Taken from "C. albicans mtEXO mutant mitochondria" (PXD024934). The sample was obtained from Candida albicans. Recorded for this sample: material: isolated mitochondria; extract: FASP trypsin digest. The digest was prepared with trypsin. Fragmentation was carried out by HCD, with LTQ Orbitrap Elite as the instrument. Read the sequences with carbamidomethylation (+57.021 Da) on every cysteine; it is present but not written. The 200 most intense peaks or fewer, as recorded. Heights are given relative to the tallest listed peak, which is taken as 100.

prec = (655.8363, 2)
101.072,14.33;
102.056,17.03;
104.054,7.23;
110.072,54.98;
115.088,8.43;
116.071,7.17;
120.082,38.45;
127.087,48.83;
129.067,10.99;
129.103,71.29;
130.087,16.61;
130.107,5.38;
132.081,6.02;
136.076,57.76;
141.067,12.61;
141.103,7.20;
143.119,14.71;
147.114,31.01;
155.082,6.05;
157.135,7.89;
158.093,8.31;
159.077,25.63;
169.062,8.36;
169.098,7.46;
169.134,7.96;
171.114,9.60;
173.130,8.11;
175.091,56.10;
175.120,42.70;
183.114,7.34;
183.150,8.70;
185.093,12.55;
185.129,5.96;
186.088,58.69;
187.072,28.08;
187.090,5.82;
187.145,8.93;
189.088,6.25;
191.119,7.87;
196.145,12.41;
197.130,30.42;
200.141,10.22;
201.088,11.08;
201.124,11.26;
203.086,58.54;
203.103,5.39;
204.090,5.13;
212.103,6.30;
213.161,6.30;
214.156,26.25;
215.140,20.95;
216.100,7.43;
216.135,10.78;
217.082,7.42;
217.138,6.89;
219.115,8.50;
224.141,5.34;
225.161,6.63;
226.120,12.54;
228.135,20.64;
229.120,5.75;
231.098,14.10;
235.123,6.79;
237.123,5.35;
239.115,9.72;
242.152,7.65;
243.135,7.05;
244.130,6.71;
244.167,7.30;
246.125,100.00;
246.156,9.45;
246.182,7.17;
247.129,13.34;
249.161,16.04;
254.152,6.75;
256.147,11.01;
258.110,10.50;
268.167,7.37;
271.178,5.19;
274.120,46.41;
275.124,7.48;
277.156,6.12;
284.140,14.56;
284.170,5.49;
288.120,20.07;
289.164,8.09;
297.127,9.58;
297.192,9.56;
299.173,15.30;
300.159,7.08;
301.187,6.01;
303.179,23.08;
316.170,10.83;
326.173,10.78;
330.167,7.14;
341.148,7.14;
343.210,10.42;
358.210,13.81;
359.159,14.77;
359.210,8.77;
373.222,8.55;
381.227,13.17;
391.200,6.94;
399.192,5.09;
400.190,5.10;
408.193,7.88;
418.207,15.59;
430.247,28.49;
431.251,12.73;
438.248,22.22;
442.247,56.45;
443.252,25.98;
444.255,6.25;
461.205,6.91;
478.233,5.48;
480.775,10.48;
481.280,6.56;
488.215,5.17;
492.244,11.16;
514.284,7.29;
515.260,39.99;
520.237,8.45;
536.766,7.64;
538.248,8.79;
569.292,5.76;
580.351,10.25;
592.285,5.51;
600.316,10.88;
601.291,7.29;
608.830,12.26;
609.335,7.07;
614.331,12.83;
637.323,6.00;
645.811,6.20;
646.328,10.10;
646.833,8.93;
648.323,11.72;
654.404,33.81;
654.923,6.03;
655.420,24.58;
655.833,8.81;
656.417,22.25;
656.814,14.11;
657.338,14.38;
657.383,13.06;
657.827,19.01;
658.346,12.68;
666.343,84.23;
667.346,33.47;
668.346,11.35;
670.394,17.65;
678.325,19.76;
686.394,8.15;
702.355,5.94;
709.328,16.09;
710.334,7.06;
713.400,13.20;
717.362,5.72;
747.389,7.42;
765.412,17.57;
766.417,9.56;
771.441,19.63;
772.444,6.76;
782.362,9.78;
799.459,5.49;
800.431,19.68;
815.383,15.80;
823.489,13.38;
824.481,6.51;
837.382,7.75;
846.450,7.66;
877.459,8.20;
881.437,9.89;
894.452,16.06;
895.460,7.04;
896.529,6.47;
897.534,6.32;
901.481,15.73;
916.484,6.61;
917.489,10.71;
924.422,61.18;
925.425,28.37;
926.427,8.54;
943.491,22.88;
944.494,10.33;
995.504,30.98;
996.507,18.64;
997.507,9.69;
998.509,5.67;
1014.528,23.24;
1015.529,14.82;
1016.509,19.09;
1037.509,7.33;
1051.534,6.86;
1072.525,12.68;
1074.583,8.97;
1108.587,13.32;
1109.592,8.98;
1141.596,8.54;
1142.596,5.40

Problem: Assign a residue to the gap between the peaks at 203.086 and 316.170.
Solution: The gap equals 113.084 and corresponds to leucine or isoleucine (L/I), which has a residue mass of 113.084.

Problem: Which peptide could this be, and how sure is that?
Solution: AMLTEVPMGPHK [almost certain]

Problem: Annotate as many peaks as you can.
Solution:
147.114 y1
284.170 y2
381.227 y3
438.248 y4
569.292 y5
666.343 y6
765.412 y7
894.452 y8
995.504 y9
1108.587 y10
203.086 b2
316.170 b3
129.103 y1-H2O
130.087 y1-NH3
175.091 a2
655.833 prec^2+
326.173 internal EVP
330.167 internal TEV
443.252 internal LTEV
520.237 internal PMGPH
102.056 imm. E
104.054 imm. M
110.072 imm. H
130.107 y1-H2O isotope
204.090 b2 isotope
444.255 internal LTEV isotope
667.346 y6 isotope
668.346 y6 2nd isotope
766.417 y7 isotope
895.460 y8 isotope
996.507 y9 isotope
997.507 y9 2nd isotope
998.509 y9 3rd isotope
1109.592 y10 isotope